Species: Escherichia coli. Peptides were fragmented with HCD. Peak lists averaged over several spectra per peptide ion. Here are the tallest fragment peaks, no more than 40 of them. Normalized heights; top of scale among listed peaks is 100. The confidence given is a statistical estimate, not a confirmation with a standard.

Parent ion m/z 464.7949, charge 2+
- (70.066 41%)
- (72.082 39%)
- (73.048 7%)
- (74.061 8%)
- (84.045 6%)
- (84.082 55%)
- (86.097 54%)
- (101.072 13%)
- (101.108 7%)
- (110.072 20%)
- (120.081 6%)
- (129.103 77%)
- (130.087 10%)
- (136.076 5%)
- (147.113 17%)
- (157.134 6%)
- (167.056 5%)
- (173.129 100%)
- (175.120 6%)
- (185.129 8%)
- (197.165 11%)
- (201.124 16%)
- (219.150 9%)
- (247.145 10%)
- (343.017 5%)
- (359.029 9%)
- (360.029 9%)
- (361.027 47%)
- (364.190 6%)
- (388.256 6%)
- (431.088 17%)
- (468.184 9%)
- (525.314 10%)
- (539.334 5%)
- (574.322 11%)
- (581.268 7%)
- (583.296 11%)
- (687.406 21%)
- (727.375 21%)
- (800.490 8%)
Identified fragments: 147.113 is y1 +K; 574.322 is y5; 687.406 is y6 +I; 800.490 is y7 +I; 129.103 is y1-H2O; 130.087 is y1-NH3; 101.108 is a1; 84.045 is imm(E-H2O); 84.082 is imm(K-NH3); 86.097 is imm(L/I); 101.072 is imm(Q)
Suggested sequence: KIIGLQEK (secure, 99%)
Modified residues: none | Calculated mass: 927.5753 Da | Explained intensity: 38% | Order not shown by the fragments: G4-E7